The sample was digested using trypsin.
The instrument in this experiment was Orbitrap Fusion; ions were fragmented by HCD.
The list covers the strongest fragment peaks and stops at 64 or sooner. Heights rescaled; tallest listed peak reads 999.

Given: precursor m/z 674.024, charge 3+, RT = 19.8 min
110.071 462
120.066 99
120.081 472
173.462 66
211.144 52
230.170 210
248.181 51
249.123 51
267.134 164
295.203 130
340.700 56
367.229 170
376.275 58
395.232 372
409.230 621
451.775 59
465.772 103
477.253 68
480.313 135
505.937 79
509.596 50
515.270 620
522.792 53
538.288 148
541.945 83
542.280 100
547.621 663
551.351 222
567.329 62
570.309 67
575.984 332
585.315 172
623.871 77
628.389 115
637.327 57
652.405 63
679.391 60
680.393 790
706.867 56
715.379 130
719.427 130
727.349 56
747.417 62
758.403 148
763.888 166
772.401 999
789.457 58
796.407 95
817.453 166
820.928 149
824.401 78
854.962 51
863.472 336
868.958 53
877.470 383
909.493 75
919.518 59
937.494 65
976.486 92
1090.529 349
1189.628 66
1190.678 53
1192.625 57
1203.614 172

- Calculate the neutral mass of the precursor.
  2019.050 Da. Working: subtract the proton mass 1.00728 from the m/z, then multiply by 3.

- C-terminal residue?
  Threonine, T.

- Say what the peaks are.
  120.066: y1, 267.134: y2, 747.417: y6, 976.486: y8, 1090.529: y9, 1203.614: y10, 367.229: b1, 480.313: b2, 551.351: b3, 680.393: b4, 340.700: b4^2, 817.453: b5, 409.230: b5^2, 465.772: b6^2, 522.792: b7^2, 637.327: b9^2, 715.379: b10^2, 772.401: b11^2, 820.928: b12^2, 877.470: b13^2, 249.123: y2-18, 706.867: b10-17^2, 763.888: b11-17^2, 868.958: b13-17^2, 789.457: a5, 211.144: internal PL, 110.071: imm. H, 120.081: imm. F, 230.170: whole tag

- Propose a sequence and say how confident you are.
  * [TMT6plex]-HLAQ[Deamidated]HLNNDRNPLFT	secure, 99%

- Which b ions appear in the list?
  b1, b2, b3, b4, b5, b6, b7, b9, b10, b11, b12 and b13.